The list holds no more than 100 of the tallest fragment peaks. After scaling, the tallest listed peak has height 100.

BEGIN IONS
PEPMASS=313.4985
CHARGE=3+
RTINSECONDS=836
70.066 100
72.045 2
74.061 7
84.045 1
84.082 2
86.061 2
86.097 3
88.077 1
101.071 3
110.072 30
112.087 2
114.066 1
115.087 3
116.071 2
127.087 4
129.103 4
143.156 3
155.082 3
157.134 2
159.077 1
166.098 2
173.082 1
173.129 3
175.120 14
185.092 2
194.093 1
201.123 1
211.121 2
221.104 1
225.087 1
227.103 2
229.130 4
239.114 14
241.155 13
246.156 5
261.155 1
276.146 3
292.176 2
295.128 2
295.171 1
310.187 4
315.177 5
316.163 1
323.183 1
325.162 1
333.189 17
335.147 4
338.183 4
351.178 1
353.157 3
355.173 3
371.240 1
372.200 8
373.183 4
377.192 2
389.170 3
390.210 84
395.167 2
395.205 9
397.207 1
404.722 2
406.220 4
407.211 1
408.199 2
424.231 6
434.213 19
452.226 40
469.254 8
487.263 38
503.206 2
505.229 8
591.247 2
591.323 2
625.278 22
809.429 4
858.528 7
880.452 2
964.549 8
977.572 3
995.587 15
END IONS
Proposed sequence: HTVGGPGSAR
Match confidence: very high
Close rivals: n/a
Mods: none
Theoretical neutral mass: 937.4730 Da
Precursor error: +0.7 ppm
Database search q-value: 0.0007
Protein: Protein capicua homolog (CIC, Q96RK0)
Residues: 1251-1260
Precursor neutral mass: 937.474 Da
Annotation:
y1: 175.120
y2: 246.156
y3: 333.189
y4: 390.210
y5: 487.263
b2: 239.114
b3: 338.183
b4: 395.205
b5: 452.226
y2-NH3: 229.130
y3-H2O: 315.177
y3-NH3: 316.163
y4-H2O: 372.200
y4-NH3: 373.183
y5-H2O: 469.254
b2-H2O: 221.104
b4-H2O: 377.192
b5-H2O: 434.213
a2: 211.121
a3: 310.187
a5: 424.231
int GP-CO: 127.087
int GP: 155.082
int SA: 159.077
int TV-CO: 173.129
int TV: 201.123
imm P: 70.066
imm T: 74.061
imm H: 110.072
imm R-NH3: 112.087

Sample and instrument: Derived from Homo sapiens. Conditions of this sample: extract: MHC class I immunoprecipitated peptides. No enzymatic digestion preceded the measurement of these peptides. Analysis was carried out on orbitrap.